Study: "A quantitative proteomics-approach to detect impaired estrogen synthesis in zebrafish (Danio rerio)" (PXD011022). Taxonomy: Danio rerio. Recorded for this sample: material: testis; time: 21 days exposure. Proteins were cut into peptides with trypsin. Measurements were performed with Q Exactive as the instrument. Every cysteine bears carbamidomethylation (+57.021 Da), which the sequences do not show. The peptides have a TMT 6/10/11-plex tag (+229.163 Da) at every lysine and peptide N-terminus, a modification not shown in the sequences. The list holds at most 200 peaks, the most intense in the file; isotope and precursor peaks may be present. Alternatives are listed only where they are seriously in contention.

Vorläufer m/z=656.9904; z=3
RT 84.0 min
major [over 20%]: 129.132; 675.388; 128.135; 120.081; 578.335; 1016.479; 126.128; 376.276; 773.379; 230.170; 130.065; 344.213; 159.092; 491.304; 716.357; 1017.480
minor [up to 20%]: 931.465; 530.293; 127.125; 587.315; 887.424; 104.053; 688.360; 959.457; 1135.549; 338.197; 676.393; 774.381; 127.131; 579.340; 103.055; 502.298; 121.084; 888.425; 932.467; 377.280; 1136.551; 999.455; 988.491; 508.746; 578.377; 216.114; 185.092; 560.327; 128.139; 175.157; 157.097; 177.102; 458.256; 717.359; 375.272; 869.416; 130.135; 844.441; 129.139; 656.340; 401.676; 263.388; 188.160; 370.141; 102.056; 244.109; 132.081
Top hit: NWGEGWGFMPSDK (0.99)
Mods: only the fixed ones | Precursor error: -5.7 ppm | Cleavages seen: 11 of 12 | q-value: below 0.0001 | Observed mass: 1967.949 Da
Peak annotations:
376.276 → y1+
491.304 → y2+
578.335 → y3+
675.388 → y4+
338.197 → y4++
344.213 → b1+
530.293 → b2+
587.315 → b3+
716.357 → b4+
773.379 → b5+
959.457 → b6+
1016.479 → b7+
560.327 → y3-H2O+
999.455 → b7-NH3+
502.298 → a2+
688.360 → a4+
931.465 → a6+
988.491 → a7+
157.097 → int PS-CO
185.092 → int PS
216.114 → int WG-CO
244.109 → int WG
102.056 → E immonium
104.053 → M immonium
120.081 → F immonium
159.092 → W immonium
230.170 → tag ion
126.128 → reporter ion
127.125 → reporter ion
127.131 → reporter ion
128.135 → reporter ion
128.139 → reporter ion
129.132 → reporter ion
129.139 → reporter ion
130.135 → reporter ion
121.084 → F immonium iso1
377.280 → y1+ iso1
579.340 → y3+ iso1
676.393 → y4+ iso1
717.359 → b4+ iso1
774.381 → b5+ iso1
932.467 → a6+ iso1
1017.480 → b7+ iso1